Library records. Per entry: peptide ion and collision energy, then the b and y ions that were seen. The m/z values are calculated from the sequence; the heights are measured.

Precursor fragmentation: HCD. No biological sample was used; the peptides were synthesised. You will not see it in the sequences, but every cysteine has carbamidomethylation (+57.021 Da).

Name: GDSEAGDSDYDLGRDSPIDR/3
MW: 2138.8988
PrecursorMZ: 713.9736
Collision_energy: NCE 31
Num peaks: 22
173.056 7 b2+
175.119 16 y1+
260.088 8 b3+
290.146 1 y2+
389.130 3 b4+
458.236 3 y8++
460.167 2 b5+
500.283 3 y4+
514.778 34 y9++
517.189 1 b6+
572.291 4 y10++
587.315 15 y5+
653.823 25 y11++
702.342 3 y6+
711.336 7 y12++
754.852 43 y13++
812.366 20 y14++
840.877 100 y15++
876.395 91 y16++
940.917 11 y17++
984.432 7 y18++
1028.548 1 y9+

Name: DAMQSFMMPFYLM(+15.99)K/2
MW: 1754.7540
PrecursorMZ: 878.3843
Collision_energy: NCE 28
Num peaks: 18
147.113 11 y1+
187.071 14 b2+
294.148 19 y2+
318.112 23 b3+
407.232 19 y3+
446.170 14 b4+
533.202 16 b5+
570.296 17 y4+
680.271 9 b6+
717.364 3 y5+
719.832 3 y11++
811.311 13 b7+
814.417 100 y6+
942.352 5 b8+
945.457 40 y7+
1076.498 41 y8+
1223.566 27 y9+
1310.598 35 y10+

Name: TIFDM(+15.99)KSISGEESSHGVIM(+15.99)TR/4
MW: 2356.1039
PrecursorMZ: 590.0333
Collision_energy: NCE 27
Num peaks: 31
175.119 2 y1+
215.139 14 b2+
362.207 1 b3+
415.221 2 y7++
423.202 1 y3+
458.737 1 y8++
469.217 1 y13+++
476.744 1 b8++
502.253 2 y9++
520.260 1 b9++
536.286 2 y4+
566.774 2 y10++
578.621 1 y16+++
613.292 1 b11++
627.633 14 y17+++
631.296 1 y11++
659.806 6 y12++
665.975 10 y18+++
692.376 5 y6+
703.322 17 y13++
714.998 100 y19+++
752.365 1 b6+
752.693 3 y20+++
759.865 4 y14++
803.380 8 y15++
829.435 1 y7+
839.397 2 b7+
867.428 3 y16++
940.946 1 y17++
952.481 1 b8+
1003.499 1 y9+

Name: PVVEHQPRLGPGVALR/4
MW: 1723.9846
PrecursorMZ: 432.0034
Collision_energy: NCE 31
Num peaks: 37
175.119 12 y1+
180.124 2 y3++
197.128 11 b2+
229.658 1 y4++
281.653 5 b5++
288.203 9 y2+
296.197 5 b3+
306.695 3 y6++
315.175 1 b8+++
345.682 7 b6++
359.240 37 y3+
371.877 3 b10+++
423.235 5 b12+++
425.239 9 b4+
434.258 12 y12+++
458.309 6 y4+
469.798 2 y9++
472.259 2 b8++
477.272 4 y13+++
510.295 16 y14+++
515.330 14 y5+
518.325 100 y10++
528.801 1 b9++
543.318 17 y15+++
557.312 14 b10++
562.298 11 b5+
582.354 23 y11++
605.838 1 b11++
612.383 2 y6+
634.349 23 b12++
650.883 12 y12++
669.404 2 y7+
683.883 2 b13++
690.357 2 b6+
715.405 13 y13++
764.939 3 y14++
782.488 3 y8+